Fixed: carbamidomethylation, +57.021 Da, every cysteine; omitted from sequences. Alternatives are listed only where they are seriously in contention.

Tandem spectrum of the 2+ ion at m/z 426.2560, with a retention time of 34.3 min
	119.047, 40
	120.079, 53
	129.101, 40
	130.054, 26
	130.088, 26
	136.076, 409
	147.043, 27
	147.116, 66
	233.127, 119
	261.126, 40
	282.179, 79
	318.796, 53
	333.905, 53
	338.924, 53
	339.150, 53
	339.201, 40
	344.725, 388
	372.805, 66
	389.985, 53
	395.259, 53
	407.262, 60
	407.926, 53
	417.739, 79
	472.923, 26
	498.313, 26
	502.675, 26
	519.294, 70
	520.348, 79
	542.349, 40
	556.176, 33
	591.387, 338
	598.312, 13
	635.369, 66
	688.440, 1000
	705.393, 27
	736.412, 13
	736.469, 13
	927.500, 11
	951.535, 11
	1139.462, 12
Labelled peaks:
| m/z | ion |
|---|---|
| 407.26 | y3 +LFK |
| 520.35 | y4 +L |
| 591.39 | y5 +A |
| 688.44 | y6 +P |
| 344.73 | y6++ |
| 261.13 | b2 +YP |
| 705.39 | b6 |
| 129.10 | y1-H2O |
| 130.09 | y1-NH3 |
| 233.13 | a2 |
| 417.74 | precursor-NH3++ |
| 282.18 | internal PAL |
| 120.08 | immonium F |
| 136.08 | immonium Y |
Potential peptides:
* YPALLFK (prob. 0.99)
Elemental formula: C44H66N8O9

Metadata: Species: Actinidia chinensis. Sample conditions: material: extracellular vesicles from pollen; treatment: germinated pollen; medium: germination medium (10% sucrose, boric acid, calcium nitrate). Proteins were subjected to digestion with trypsin. The instrument used was TripleTOF 6600.